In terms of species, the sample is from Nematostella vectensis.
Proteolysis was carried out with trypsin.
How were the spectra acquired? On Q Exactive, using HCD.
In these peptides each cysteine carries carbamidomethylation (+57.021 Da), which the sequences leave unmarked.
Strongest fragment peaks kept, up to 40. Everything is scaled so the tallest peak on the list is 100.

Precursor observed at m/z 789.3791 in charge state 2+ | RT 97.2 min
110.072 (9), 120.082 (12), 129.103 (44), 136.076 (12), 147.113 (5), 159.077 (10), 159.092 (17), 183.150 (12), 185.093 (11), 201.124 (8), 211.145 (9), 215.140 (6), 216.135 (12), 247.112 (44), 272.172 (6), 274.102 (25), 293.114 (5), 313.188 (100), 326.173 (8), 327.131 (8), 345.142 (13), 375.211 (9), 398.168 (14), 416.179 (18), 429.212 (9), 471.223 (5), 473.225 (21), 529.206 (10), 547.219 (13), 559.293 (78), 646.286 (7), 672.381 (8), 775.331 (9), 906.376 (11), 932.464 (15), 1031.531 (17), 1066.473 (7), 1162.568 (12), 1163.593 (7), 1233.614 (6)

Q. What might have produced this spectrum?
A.
* TGDAAMVEMIPSKPM, 0.99

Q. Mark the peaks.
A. 313.188 = int. PSK | 559.293 = y5 | 247.112 = y2 | 274.102 = b3 | 416.179 = b5 | 1031.531 = y9 | 932.464 = y8 | 398.168 = b5-H2O | 547.219 = b6 | 345.142 = b4 | 183.150 = int. IP-CO | 216.135 = int. SK | 1162.568 = y10 | 185.093 = int. PS | 906.376 = b9 | 529.206 = b6-H2O | 159.077 = b2 | 211.145 = int. IP | 375.211 = y3 | 775.331 = b8 | 672.381 = y6 | 327.131 = b4-H2O | 646.286 = b7 | 1233.614 = y11

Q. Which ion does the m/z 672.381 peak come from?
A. m/z 672.381, ion y6, the last 6 residues (IPSKPM), charge 1+.

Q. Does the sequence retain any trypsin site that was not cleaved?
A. Missed cleavages: none.

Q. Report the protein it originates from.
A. Elongation factor 1-alpha (NEMVEDRAFT_v1g247215, A7SSW8), residues 402 to 416 (not unique: other genes encoding it, 1).

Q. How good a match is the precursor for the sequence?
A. The error is +8.7 ppm relative to the theoretical m/z of 789.3722.